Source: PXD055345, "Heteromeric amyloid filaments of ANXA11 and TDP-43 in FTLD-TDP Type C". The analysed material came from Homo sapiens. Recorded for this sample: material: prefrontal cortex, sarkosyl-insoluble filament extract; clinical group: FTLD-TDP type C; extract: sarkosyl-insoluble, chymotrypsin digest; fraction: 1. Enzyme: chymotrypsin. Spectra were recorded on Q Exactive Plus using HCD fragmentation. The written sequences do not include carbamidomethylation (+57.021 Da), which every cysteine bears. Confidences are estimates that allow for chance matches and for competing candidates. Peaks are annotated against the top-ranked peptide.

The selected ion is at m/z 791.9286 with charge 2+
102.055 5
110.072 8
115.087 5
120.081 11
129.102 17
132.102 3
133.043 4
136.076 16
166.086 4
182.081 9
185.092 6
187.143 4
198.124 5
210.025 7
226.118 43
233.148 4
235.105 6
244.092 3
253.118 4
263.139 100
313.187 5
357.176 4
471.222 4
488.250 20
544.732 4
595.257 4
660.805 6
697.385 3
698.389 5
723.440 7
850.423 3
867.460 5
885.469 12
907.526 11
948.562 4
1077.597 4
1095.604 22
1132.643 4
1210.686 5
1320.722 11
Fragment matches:
| m/z | ion |
|---|---|
| 120.081 | Imm-F |
| 166.086 | y1 |
| 185.092 | internal-SP |
| 198.124 | internal-PQ-CO |
| 226.118 | internal-PQ |
| 263.139 | y2 |
| 313.187 | internal-PSK |
| 471.222 | y4-NH3 |
| 488.250 | y4 |
| 698.389 | y6 |
| 867.460 | b9-H2O |
| 885.469 | b9 |
| 1077.597 | b11-H2O |
| 1095.604 | b11 |
| 1210.686 | y11 |
| 1320.722 | b13 |
Top candidate: TSPSPSKSIPIPQPF [highly likely, 90%]
Modifications: none
Theoretical neutral mass: 1581.8403 Da
Intensity explained: 64%
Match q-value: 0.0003
Taxon: Homo sapiens
Order not shown by the fragments: T1-S4, P5-I9, P10-I11, P12-Q13